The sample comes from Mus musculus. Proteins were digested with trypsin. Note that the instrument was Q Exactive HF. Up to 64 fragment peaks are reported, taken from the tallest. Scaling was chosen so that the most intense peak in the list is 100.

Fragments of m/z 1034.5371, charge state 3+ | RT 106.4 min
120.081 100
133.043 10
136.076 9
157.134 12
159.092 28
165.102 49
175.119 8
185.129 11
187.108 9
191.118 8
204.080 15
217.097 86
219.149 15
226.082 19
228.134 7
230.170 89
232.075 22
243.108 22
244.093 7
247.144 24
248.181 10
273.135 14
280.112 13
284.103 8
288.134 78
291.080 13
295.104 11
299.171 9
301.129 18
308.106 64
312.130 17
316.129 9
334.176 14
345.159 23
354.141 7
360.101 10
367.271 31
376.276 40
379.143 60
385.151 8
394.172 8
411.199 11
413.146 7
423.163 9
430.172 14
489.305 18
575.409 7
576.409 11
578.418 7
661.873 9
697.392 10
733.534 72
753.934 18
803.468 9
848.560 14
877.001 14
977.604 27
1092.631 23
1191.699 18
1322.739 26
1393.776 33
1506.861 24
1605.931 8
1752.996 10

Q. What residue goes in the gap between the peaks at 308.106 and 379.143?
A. The gap amounts to 71.037; the matching residue is alanine (A) at residue mass 71.037.

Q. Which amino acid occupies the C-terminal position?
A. K, lysine.

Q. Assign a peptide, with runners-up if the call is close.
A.
#1 FC(cam)ALNWENQSVFVLAMVDEDK(tmt)K(tmt) (99%)

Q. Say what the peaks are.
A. {"120.081": "imm F", "133.043": "imm C(cam)", "157.134": "int AL-CO", "159.092": "imm W", "185.129": "int AL", "187.108": "int SV", "204.080": "int C(cam)A-CO", "219.149": "int VF-CO", "226.082": "int EN-H2O", "228.134": "int LN", "230.170": "intact tag", "232.075": "int C(cam)A", "243.108": "int NQ", "244.093": "int EN", "247.144": "int VF", "273.135": "int NW-CO", "280.112": "a2", "288.134": "int WE-CO", "299.171": "int ALN", "301.129": "int NW", "308.106": "b2", "316.129": "int WE", "334.176": "int SVF", "345.159": "int C(cam)AL", "360.101": "int DED", "367.271": "y2^2+", "376.276": "y1", "379.143": "b3", "430.172": "int NWE", "489.305": "y4^2+", "661.873": "y7^2+", "697.392": "y8^2+", "733.534": "y2", "753.934": "y9^2+", "803.468": "y10^2+", "848.560": "y3", "877.001": "y11^2+", "977.604": "y4", "1092.631": "y5", "1191.699": "y6", "1322.739": "y7", "1393.776": "y8", "1506.861": "y9", "1605.931": "y10", "1752.996": "y11"}

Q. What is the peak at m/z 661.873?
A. The peak at m/z 661.873 belongs to y7^2+, i.e. the last 7 residues (MVDEDKK), charge 2+.

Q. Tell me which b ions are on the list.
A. b2 and b3.

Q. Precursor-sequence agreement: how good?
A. Theory gives m/z 1034.5329; the error is then +4.1 ppm.

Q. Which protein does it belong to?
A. Regucalcin (Rgn, Q64374), residues 77 to 98.